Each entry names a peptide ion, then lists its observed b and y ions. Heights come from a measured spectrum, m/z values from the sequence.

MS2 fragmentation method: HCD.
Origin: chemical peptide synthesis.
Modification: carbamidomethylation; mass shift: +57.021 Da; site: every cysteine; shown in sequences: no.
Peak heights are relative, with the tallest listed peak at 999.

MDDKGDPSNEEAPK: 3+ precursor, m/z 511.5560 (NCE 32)
	1089.415[12] <b10+>
	1043.464[218] <y10+>
	986.443[61] <y9+>
	960.373[47] <b9+>
	871.416[564] <y8+>
	846.330[130] <b8+>
	774.363[256] <y7+>
	759.298[52] <b7+>
	701.310[731] <y13++>
	687.331[619] <y6+>
	662.245[663] <b6+>
	643.797[252] <y12++>
	609.733[9] <b11++>
	586.283[149] <y11++>
	573.288[334] <y5+>
	547.218[55] <b5+>
	545.211[45] <b10++>
	490.197[50] <b4+>
	480.690[27] <b9++>
	444.245[267] <y4+>
	436.211[259] <y8++>
	423.669[52] <b8++>
	380.153[120] <b7++>
	362.102[50] <b3+>
	344.169[33] <y6++>
	331.626[145] <b6++>
	315.203[358] <y3+>
	247.075[156] <b2+>
	244.166[999] <y2+>
	147.113[134] <y1+>

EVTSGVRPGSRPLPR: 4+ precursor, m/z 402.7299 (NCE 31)
	690.397[2] <y13++>
	639.873[8] <y12++>
	596.357[7] <y11++>
	518.312[7] <y9++>
	493.623[44] <y14+++>
	482.309[111] <y4+>
	460.600[999] <y13+++>
	440.262[148] <y8++>
	426.918[637] <y12+++>
	397.907[254] <y11+++>
	391.735[6] <y7++>
	385.256[2] <y3+>
	378.900[25] <y10+++>
	363.224[1] <y6++>
	345.877[12] <y9+++>
	319.708[2] <y5++>
	293.843[4] <y8+++>
	272.172[21] <y2+>
	241.658[14] <y4++>
	229.118[10] <b2+>
	175.119[29] <y1+>
	136.589[1] <y2++>

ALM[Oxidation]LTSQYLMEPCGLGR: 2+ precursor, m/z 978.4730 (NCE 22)
	1624.782[78] <y14+>
	1511.698[105] <y13+>
	1410.650[239] <y12+>
	1323.618[122] <y11+>
	1297.617[240] <b11+>
	1168.574[214] <b10+>
	1037.534[191] <b9+>
	1032.496[327] <y9+>
	942.954[64] <y16++>
	924.450[227] <b8+>
	919.412[472] <y8+>
	886.412[88] <y15++>
	788.372[479] <y7+>
	761.386[105] <b7+>
	659.329[999] <y6+>
	546.296[164] <b5+>
	445.248[85] <b4+>
	402.246[42] <y4+>
	332.164[171] <b3+>
	232.140[200] <y2+>
	175.119[301] <y1+>

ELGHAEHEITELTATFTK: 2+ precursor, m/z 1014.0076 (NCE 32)
	1632.786[82] <b15+>
	1590.801[257] <y14+>
	1531.739[104] <b14+>
	1519.764[295] <y13+>
	1460.702[90] <b13+>
	1390.721[496] <y12+>
	1359.654[256] <b12+>
	1253.662[291] <y11+>
	1246.570[332] <b11+>
	1124.620[356] <y10+>
	1117.527[148] <b10+>
	1016.480[439] <b9+>
	1011.536[377] <y9+>
	949.486[153] <y17++>
	940.955[64] <b17++>
	910.488[158] <y8+>
	903.396[481] <b8+>
	892.944[348] <y16++>
	864.434[369] <y15++>
	816.897[137] <b15++>
	795.904[74] <y14++>
	781.445[254] <y7+>
	774.353[367] <b7+>
	766.373[100] <b14++>
	730.854[378] <b13++>
	695.864[50] <y12++>
	680.331[471] <b12++>
	668.361[463] <y6+>
	637.294[520] <b6+>
	623.789[763] <b11++>
	567.314[416] <y5+>
	559.267[201] <b10++>
	508.743[75] <b9++>
	508.251[605] <b5+>
	496.277[777] <y4+>
	437.214[529] <b4+>
	395.229[800] <y3+>
	248.160[999] <y2+>
	243.134[43] <b2+>
	147.113[320] <y1+>

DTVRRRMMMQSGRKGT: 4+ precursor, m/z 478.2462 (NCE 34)
	733.395[126] <y7+>
	653.320[106] <b10++>
	605.337[851] <y6+>
	598.984[286] <y15+++>
	597.640[372] <b15+++>
	589.291[341] <b9++>
	578.633[117] <b14+++>
	565.301[297] <y14+++>
	563.762[65] <y10++>
	535.934[91] <b13+++>
	532.278[87] <y13+++>
	523.771[107] <b8++>
	518.305[454] <y5+>
	483.901[57] <b12+++>
	480.244[144] <y12+++>
	472.251[104] <b4+>
	464.893[269] <b11+++>
	458.251[770] <b7++>
	435.883[999] <b10+++>
	432.721[46] <y8++>
	428.211[119] <y11+++>
	393.197[214] <b9+++>
	392.730[79] <b6++>
	349.516[266] <b8+++>
	314.680[48] <b5++>
	305.836[108] <b7+++>
	305.182[114] <y3+>
	303.172[264] <y6++>
	262.156[93] <b6+++>
	259.656[46] <y5++>
	217.082[114] <b2+>
	177.087[105] <y2+>
	120.066[772] <y1+>